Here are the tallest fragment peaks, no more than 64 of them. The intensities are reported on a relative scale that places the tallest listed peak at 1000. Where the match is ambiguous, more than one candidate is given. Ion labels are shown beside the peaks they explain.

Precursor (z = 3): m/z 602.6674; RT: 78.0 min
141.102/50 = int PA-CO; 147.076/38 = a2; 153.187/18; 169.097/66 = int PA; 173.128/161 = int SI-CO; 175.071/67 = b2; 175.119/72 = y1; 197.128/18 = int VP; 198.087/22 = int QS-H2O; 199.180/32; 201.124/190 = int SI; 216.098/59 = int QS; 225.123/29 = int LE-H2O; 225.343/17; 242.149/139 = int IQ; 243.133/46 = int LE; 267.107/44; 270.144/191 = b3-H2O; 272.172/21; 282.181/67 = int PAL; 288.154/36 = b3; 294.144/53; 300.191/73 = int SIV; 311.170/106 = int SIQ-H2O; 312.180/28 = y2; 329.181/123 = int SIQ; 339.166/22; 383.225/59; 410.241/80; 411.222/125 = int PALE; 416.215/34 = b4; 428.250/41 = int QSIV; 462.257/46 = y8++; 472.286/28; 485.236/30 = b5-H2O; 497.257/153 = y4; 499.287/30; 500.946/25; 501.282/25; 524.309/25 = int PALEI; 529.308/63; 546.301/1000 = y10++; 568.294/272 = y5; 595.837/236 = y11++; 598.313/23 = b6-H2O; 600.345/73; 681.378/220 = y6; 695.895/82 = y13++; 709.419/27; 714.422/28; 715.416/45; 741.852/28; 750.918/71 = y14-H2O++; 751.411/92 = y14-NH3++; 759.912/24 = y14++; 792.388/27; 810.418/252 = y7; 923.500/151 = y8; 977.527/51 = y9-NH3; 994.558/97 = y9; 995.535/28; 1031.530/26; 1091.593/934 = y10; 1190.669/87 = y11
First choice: SSIQSIVPALEIANAHR
Estimated confidence: very strong, 99%
Modifications: none
Chemical formula: C78H132N24O25
Monoisotopic mass: 1804.9795 Da
Error: +0.5 ppm
Bond coverage: 13 of 16
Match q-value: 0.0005
Protein match: 60 kDa heat shock protein, mitochondrial (HSPD1, P10809)
Protein positions: 252-268
Taxon: Homo sapiens
Peptide ends: one end was not made by the enzyme

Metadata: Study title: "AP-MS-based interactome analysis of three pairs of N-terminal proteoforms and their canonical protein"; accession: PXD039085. The sample under study is from Homo sapiens. Recorded for this sample: strain: HEK293T; material: cells (anti-FLAG pull-down from lysate); treatment: bait PAIP1-FLAG canonical (full-length). The protein sample was treated with trypsin for digestion. Setup: Q Exactive HF, HCD.